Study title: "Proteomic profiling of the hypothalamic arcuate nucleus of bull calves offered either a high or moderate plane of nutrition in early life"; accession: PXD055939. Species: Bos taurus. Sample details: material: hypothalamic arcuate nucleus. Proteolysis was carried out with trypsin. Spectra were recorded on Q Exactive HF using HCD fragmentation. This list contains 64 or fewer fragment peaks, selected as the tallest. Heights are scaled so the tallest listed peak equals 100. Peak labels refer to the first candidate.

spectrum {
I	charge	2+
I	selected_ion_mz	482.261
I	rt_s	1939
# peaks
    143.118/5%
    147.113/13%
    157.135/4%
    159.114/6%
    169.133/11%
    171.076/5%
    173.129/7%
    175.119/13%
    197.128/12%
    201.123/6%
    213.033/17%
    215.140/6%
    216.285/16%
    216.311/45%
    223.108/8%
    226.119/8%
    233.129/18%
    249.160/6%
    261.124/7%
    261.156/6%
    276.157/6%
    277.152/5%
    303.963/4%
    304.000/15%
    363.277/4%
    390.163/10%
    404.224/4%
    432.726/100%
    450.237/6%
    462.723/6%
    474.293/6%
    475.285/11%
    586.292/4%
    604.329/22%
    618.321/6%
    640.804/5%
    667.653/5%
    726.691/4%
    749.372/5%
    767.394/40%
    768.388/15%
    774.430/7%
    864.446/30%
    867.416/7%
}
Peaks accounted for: 147.11 -> y1 +K | 261.16 -> y2 +N | 475.29 -> y4 +TL | 604.33 -> y5 +E | 767.39 -> y6 +Y | 864.45 -> y7 +P | 432.73 -> y7 2+ | 197.13 -> b2 +VP | 169.13 -> a2 | 215.14 -> int(TL) | 233.13 -> int(PY-CO) | 261.12 -> int(PY) | 390.16 -> int(PYE)
Ranked matches:
1. VPYETLNK (99%)
Intensity explained: 52%
Cleavages seen: 6 of 7
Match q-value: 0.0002
Protein match: E3 ubiquitin-protein transferase MAEA (MAEA, Q3MHJ2)
Taxon: Bos taurus
Neutral mass: 962.507 Da